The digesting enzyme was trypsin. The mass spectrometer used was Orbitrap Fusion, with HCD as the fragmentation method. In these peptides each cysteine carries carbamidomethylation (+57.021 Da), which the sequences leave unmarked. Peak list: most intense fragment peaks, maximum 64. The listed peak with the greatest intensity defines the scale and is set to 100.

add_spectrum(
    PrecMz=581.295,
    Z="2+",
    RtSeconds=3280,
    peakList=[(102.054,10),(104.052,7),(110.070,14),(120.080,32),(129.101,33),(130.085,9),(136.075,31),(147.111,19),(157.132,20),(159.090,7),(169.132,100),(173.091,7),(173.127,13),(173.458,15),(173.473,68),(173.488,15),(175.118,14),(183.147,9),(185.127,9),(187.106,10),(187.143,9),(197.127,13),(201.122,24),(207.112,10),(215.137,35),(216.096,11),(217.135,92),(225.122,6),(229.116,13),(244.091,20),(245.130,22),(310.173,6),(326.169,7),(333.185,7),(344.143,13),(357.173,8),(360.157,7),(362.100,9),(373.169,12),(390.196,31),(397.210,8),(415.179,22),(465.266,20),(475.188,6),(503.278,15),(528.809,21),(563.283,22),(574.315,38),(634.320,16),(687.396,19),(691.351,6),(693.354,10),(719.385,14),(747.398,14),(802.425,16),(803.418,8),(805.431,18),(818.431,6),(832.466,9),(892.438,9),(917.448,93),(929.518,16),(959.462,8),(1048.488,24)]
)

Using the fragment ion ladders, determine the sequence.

Precursor neutral mass is 1160.575 Da (m/z 581.295, charge state 2+).

Beginning at water plus a proton (19.018), read the y ions from the C-terminus:
y1 147.111: +128.093 = K
y3 390.196: +243.085 = a gap (could be D + Q, or E + N, or G + W, in either order)
y4 503.278: +113.082 = L/I
y5 574.315: +71.037 = A
y6 687.396: +113.081 = L/I
y7 802.425: +115.029 = D
y8 917.448: +115.023 = D
y9 1048.488: +131.040 = M
From: last y ion; to: whole peptide (MH+); difference: 113.09 = L/I

b series | from N-terminus | start H+ (1.007):
b2 245.130: +244.123 = a gap (could be F + P, or L/I + M, in either order)
b3 360.157: +115.027 = D

That gives LMDDLAL[243.085 Da]K; these steps do not settle the rest. Each L may be isoleucine.

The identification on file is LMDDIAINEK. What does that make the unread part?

NE accounts for the 243.085 gap (calc. 243.086).
Total: 1160.575 Da calculated, 1160.575 Da from the precursor.

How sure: 99%
Identified fragments:
m/z 917.448: y8
m/z 217.135: a2
m/z 574.315: y5
m/z 129.101: y1-H2O
m/z 390.196: y3
m/z 1048.488: y9
m/z 415.179: internal DDIA
m/z 245.130: b2
m/z 147.111: y1
m/z 687.396: y6
m/z 802.425: y7
m/z 503.278: y4
m/z 344.143: internal DDI
m/z 373.169: y3-NH3
m/z 102.054: imm(E)
m/z 362.100: internal MDD
m/z 130.085: y1-NH3
m/z 357.173: internal INE
m/z 104.052: imm(M)
m/z 360.157: b3